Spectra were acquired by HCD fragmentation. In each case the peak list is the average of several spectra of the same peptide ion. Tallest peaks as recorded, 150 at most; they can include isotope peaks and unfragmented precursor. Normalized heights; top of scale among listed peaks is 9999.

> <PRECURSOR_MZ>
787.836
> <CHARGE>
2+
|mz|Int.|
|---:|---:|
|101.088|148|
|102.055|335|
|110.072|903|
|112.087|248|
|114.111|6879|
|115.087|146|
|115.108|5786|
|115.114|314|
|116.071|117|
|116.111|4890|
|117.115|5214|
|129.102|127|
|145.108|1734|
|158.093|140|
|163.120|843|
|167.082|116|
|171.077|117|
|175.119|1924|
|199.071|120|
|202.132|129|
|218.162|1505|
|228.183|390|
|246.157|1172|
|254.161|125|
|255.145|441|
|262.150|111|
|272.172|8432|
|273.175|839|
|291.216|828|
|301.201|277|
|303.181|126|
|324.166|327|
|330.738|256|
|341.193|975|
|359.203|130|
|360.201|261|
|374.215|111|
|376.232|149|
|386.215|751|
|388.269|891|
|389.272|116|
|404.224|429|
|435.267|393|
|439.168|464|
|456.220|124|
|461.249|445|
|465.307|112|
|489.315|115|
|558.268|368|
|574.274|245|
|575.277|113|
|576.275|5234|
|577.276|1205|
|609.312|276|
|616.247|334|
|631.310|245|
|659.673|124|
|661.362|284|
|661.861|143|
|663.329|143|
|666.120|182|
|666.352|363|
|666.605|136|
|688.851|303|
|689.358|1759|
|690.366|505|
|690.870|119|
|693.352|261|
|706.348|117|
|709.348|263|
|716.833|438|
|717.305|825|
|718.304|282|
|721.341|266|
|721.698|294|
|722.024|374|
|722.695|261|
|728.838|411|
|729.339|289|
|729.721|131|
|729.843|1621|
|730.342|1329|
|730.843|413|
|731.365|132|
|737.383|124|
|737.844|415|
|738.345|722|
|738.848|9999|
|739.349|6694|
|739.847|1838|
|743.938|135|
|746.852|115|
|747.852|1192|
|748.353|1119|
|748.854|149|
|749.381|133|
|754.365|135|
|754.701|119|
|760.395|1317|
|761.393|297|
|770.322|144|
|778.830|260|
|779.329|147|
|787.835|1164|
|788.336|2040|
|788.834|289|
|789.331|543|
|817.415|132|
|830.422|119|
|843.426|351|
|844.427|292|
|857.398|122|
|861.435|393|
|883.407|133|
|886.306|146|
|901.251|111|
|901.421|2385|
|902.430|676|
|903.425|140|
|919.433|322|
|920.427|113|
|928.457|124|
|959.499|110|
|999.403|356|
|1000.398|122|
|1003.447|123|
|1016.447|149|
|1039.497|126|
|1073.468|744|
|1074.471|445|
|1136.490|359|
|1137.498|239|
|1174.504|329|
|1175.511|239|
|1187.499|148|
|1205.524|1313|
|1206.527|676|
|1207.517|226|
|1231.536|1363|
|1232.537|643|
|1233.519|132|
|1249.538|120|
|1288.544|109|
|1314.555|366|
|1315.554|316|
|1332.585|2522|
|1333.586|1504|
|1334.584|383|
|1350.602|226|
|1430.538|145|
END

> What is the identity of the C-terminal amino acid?
It is arginine (R).

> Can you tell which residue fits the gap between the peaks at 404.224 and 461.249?
Observed difference: 57.025. Matching residue: glycine (G). Residue mass: 57.021.

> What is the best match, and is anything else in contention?
  [iTRAQ4plex]-TGTGDIATC[Carbamidomethyl]DS[Phospho]PR (99%)

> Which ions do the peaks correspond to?
112.087 = immonium R-NH3, 114.111 = tag reporter, 115.108 = tag reporter, 115.114 = tag reporter, 116.111 = tag reporter, 117.115 = tag reporter, 145.108 = cleaved tag, 158.093 = y1-NH3, 175.119 = y1, 218.162 = a1, 246.157 = b1, 254.161 = y2-H2O, 255.145 = y2-NH3, 272.172 = y2, 273.175 = y2 M+1, 303.181 = b2, 341.193 = y3-H3PO4, 376.232 = a3, 386.215 = b3-H2O, 404.224 = b3, 439.168 = y3, 456.220 = y4-H3PO4, 461.249 = b4, 558.268 = b5-H2O, 576.275 = b5, 577.276 = b5 M+1, 616.247 = y5-H3PO4, 661.362 = a6, 689.358 = b6, 690.366 = b6 M+1, 717.305 = y6-H3PO4, 718.304 = y6-H3PO4 M+1, 738.848 = p-H3PO4²⁺, 739.349 = p-H3PO4²⁺ M+1, 739.847 = p-H3PO4²⁺ M+2, 760.395 = b7, 761.393 = b7 M+1, 778.830 = p-H2O²⁺, 779.329 = p-H2O²⁺ M+1, 787.835 = p²⁺, 788.336 = p²⁺ M+1, 788.834 = p²⁺ M+2, 789.331 = p²⁺ M+3, 843.426 = b8-H2O, 844.427 = b8-H2O M+1, 861.435 = b8, 886.306 = y7, 901.421 = y8-H3PO4, 902.430 = y8-H3PO4 M+1, 903.425 = y8-H3PO4 M+2, 999.403 = y8, 1000.398 = y8 M+1, 1003.447 = b9-H2O, 1016.447 = y9-H3PO4, 1073.468 = y10-H3PO4, 1074.471 = y10-H3PO4 M+1, 1136.490 = b10, 1137.498 = b10 M+1, 1174.504 = y11-H3PO4, 1175.511 = y11-H3PO4 M+1, 1205.524 = b11-H3PO4, 1206.527 = b11-H3PO4 M+1, 1207.517 = b11-H3PO4 M+2, 1231.536 = y12-H3PO4, 1232.537 = y12-H3PO4 M+1

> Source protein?
Rho guanine nucleotide exchange factor 12 (Arhgef12, Q8R4H2), residues 1317 to 1329.